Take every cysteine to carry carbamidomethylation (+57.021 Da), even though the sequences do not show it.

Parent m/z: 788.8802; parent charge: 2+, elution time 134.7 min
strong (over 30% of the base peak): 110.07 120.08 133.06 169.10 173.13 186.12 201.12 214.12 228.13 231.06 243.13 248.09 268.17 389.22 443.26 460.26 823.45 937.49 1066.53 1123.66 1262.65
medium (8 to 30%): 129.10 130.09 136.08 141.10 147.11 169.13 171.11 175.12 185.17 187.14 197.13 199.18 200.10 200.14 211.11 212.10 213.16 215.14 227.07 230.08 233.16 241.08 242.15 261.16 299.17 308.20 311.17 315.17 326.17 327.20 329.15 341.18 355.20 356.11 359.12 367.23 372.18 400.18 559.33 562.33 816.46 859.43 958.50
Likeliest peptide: FLQAVADNVLEEDN (confidence 0.99)
Monoisotopic mass: 1575.7417 Da | Explained intensity: 31% | Bonds covered: 8 of 13 | Protein match: rRNA biogenesis protein RRP5 (let-716, Q18038) | Position in protein: 1730-1743
Peak identities: [(120.08, "F immonium"), (133.06, "y1"), (230.08, "y2-H2O"), (231.06, "y2-NH3"), (233.16, "a2"), (242.15, "internal AVA"), (248.09, "y2"), (261.16, "b2"), (299.17, "internal QAV"), (327.20, "internal NVL"), (329.15, "internal DNV"), (359.12, "y3-H2O"), (389.22, "b3"), (400.18, "internal VADN"), (460.26, "b4"), (559.33, "b5"), (859.43, "b8"), (958.50, "b9")]

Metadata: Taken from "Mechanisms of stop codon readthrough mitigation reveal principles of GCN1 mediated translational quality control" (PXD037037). The study's record names Caenorhabditis elegans and Homo sapiens. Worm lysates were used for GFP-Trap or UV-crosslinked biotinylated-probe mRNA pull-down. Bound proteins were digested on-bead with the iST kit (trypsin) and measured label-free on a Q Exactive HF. Digestion was done with trypsin. The fragmentation method was HCD, and the measurements were made on Q Exactive HF.